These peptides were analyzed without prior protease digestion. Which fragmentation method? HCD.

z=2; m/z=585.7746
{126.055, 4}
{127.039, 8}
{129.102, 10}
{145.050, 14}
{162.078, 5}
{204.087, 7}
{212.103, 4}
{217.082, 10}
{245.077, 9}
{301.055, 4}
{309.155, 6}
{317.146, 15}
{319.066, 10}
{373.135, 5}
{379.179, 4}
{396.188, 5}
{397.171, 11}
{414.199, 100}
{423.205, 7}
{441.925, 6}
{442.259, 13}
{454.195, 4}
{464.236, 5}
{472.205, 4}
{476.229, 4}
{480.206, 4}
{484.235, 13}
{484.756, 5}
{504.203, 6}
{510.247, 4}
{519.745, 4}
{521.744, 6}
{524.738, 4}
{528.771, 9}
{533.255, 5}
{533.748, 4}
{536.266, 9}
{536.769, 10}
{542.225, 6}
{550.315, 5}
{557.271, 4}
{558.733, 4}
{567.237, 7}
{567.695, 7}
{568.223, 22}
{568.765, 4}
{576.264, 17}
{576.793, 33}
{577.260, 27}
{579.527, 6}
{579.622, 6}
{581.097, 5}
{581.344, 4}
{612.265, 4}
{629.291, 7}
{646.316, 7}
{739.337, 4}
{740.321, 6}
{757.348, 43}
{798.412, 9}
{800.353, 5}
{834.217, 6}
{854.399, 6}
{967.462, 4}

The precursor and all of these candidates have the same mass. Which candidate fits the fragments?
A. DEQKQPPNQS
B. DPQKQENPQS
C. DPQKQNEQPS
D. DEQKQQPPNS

D.

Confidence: 0.99
Annotated peaks:
  212.103 int. PN
  217.082 a2
  245.077 b2
  309.155 int. PPN
  317.146 y3
  373.135 b3
  379.179 b6(2+)
  396.188 y4-H2O
  397.171 y4-NH3
  414.199 y4
  476.229 b8(2+)
  519.745 y9-NH3(2+)
  524.738 b9-NH3(2+)
  533.255 b9(2+)
  533.748 b9(2+) 13C
  577.260 parent-NH3(2+)
  612.265 b5-NH3
  629.291 b5
  739.337 b6-H2O
  740.321 b6-NH3
  757.348 b6
  798.412 y7
  854.399 b7